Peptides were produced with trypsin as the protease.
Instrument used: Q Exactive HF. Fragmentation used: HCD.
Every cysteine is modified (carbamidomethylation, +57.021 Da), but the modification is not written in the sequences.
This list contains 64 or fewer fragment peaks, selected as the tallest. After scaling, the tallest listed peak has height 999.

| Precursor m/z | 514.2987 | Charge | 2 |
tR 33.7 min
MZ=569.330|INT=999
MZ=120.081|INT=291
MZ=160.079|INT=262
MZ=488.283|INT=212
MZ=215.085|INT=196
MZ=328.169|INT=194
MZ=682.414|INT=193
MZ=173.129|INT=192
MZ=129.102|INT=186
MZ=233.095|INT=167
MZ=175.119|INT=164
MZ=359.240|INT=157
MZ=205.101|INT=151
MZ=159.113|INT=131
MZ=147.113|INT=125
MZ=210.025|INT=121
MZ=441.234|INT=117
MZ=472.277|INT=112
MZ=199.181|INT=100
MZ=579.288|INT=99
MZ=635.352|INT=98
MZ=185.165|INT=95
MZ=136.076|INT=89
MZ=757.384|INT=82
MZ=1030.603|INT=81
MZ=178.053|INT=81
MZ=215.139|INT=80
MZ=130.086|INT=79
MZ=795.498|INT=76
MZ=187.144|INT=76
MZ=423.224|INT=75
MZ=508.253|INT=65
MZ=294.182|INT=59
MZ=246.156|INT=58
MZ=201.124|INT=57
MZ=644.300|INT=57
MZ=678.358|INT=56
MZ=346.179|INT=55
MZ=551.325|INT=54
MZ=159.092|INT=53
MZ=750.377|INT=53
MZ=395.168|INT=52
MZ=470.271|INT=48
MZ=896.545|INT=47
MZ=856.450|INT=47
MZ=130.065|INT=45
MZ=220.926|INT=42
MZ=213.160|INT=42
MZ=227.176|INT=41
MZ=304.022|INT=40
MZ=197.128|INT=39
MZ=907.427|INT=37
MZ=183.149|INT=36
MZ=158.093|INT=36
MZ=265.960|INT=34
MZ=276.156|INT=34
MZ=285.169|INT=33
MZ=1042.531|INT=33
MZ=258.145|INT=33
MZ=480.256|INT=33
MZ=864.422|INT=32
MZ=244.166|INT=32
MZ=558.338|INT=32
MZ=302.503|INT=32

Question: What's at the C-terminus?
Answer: K, lysine.

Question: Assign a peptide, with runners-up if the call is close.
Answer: MTILPPVEK
Match confidence: high

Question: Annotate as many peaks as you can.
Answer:
  129.10 y1-H2O
  130.09 y1-NH3
  147.11 y1
  187.14 internal TI-CO
  197.13 internal PV
  199.18 internal IL-CO
  205.10 a2
  215.09 b2-H2O
  215.14 internal TI
  227.18 internal IL
  233.10 b2
  258.15 y2-H2O
  276.16 y2
  285.17 y5++
  294.18 internal PPV
  328.17 b3-H2O
  346.18 b3
  423.22 internal PPVE
  472.28 y4
  551.33 y5-H2O
  569.33 y5
  682.41 y6
  795.50 y7
  896.55 y8

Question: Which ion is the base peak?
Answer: Assignment for m/z 569.330: y5, i.e. the last 5 residues (PPVEK), charge 1+.

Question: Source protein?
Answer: Alanine aminotransferase 2 (GPT2, Q8TD30), residues 495 to 503.

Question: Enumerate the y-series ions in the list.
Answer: y1, y2, y4, y5, y6, y7 and y8.